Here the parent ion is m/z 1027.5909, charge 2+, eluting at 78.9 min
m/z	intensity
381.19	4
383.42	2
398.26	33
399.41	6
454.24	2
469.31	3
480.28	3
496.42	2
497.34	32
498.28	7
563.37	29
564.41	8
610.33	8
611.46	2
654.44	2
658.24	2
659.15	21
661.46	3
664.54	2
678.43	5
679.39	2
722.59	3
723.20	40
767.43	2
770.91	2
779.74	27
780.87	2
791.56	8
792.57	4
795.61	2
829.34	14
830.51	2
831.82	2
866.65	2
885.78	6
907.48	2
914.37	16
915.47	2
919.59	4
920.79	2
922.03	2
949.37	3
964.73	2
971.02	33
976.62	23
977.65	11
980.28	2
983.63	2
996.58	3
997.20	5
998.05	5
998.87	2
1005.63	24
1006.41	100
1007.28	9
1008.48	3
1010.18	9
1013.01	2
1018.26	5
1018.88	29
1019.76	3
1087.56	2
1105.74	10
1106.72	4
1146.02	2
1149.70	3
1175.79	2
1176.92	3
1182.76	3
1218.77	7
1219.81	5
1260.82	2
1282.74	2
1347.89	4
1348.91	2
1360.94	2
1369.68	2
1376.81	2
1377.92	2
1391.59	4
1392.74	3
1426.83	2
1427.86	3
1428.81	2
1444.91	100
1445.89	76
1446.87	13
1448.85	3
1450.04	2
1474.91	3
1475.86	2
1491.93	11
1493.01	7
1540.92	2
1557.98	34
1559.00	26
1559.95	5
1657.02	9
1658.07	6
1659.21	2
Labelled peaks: 563.37 y5+ | 678.43 y6+ +D | 791.56 y7+ +L | 919.59 y8+ +K | 976.62 y9+ +G | 1105.74 y10+ +E | 1218.77 y11+ +L | 1347.89 y12+ +E | 1444.91 y13+ +P | 723.20 y13++ | 1557.98 y14+ +L | 779.74 y14++ | 1657.02 y15+ +V | 829.34 y15++ | 885.78 y16++ +L | 914.37 y17++ +G | 971.02 y18++ +I | 398.26 b4+ | 497.34 b5+ +V | 1491.93 b14+ | 661.46 y6-NH3+ | 1426.83 y13-H2O+ | 1427.86 y13-NH3+ | 1474.91 b14-NH3+ | 469.31 a5+ | 610.33 b6+ or y11++ | 1018.88 precursor-H2O++ | 399.41 b4+ M+1 | 498.28 b5+ M+1 | 564.41 y5+ M+1 | 679.39 y6+ M+1 | 792.57 y7+ M+1 | 977.65 y9+ M+1 | 1106.72 y10+ M+1 | 1219.81 y11+ M+1 | 1428.81 y13-NH3+ M+1 | 1445.89 y13+ M+1 | 1475.86 b14-NH3+ M+1 | 1493.01 b14+ M+1 | 1559.00 y14+ M+1 | 1658.07 y15+ M+1
Rank 1: [Carbamyl]-AIGLVLPELEGKLDGFAIR, probability 0.85
Mods: carbamylation on the N-terminus
Elemental formula: C94H156N24O27
Monoisotopic mass: 2053.1572 Da
Bonds covered: 14 of 18
Measured neutral mass: 2053.167 Da
Order not shown by the fragments: G15-R19

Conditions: Species of origin: Acidithiobacillus caldus. Experimental condition: strain: DSM 8584; genome: GCF_000175575.2; setting: axenic continuous culture, 38 °C; medium: Mackintosh basal salt medium with 5 mM potassium tetrathionate, pH 2.0. Digestion enzyme: trypsin. Peptides were fragmented with CID and the spectra were recorded on LTQ Orbitrap Elite. MS2 resolution: low (0.5 m/z tolerance).